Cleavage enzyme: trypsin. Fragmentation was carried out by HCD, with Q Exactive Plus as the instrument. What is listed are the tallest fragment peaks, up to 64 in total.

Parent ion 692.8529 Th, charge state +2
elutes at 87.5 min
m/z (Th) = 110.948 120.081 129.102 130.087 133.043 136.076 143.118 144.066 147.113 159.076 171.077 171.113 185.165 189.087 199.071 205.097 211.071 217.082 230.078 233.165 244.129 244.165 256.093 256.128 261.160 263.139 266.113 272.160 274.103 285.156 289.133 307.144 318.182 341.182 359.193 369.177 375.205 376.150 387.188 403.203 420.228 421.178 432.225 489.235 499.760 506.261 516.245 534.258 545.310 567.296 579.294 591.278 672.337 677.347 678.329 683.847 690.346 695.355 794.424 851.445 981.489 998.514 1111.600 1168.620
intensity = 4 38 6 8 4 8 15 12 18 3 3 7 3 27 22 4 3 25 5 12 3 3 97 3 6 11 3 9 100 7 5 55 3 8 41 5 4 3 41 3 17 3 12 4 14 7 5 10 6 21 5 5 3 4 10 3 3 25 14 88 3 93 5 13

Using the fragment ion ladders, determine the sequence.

A neutral mass of 1383.691 Da follows from the precursor at m/z 692.8529 with charge 2+.

The y series is read from the C-terminus and starts from water plus a proton (19.018):
y1 147.113: +128.095 = K
y2 307.144: +160.031 = C(+57.02)
y3 420.228: +113.084 = L/I
y4 567.296: +147.068 = F
y5 695.355: +128.059 = Q
y6 794.424: +99.069 = V
y7 851.445: +57.021 = G
y8 998.514: +147.069 = F
y9 1111.600: +113.086 = L/I
y10 1168.620: +57.020 = G
Step from the final y ion to the whole peptide (MH+): 216.08 = tentatively D + T, or E + S, order unknown

Beginning at a proton (1.007), read the b ions from the N-terminus:
b2 217.082: +216.075 = tentatively D + T, or E + S, order unknown
b3 274.103: +57.021 = G
b4 387.188: +113.085 = L/I
b5 534.258: +147.070 = F
b6 591.278: +57.020 = G
b7 690.346: +99.068 = V

These steps get as far as {216.075}GLFGVQFLC(cam)K, leaving the gaps open. L = Leu or Ile.

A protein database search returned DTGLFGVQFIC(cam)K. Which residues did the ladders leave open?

216.075 = DT (calculated 216.075)
The peptide's calculated mass is 1383.686 Da.

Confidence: secure
Fragment assignments: 147.113 = y1 +K, 307.144 = y2 +C(cam), 420.228 = y3 +I, 567.296 = y4 +F, 695.355 = y5 +Q, 794.424 = y6 +V, 851.445 = y7 +G, 998.514 = y8 +F, 499.760 = y8^2, 1111.600 = y9 +L, 1168.620 = y10 +G, 217.082 = b2 +DT, 274.103 = b3 +G, 387.188 = b4 +L, 534.258 = b5 +F, 591.278 = b6 +G, 690.346 = b7 +V, 129.102 = y1-H2O, 130.087 = y1-NH3, 289.133 = y2-H2O, 403.203 = y3-NH3, 678.329 = y5-NH3, 981.489 = y8-NH3, 199.071 = b2-H2O, 256.093 = b3-H2O, 369.177 = b4-H2O, 516.245 = b5-H2O, 672.337 = b7-H2O, 189.087 = a2, 359.193 = a4, 506.261 = a5, 683.847 = parent-H2O^2, 143.118 = internal-GL-CO, 159.076 = internal-TG, 171.113 = internal-GL, 205.097 = internal-FG, 233.165 = internal-LF-CO, 261.160 = internal-LF, 272.160 = internal-TGL, 285.156 = internal-GVQ, 318.182 = internal-GLF, 375.205 = internal-VQF, 432.225 = internal-FGVQ, 120.081 = imm F, 133.043 = imm C(cam)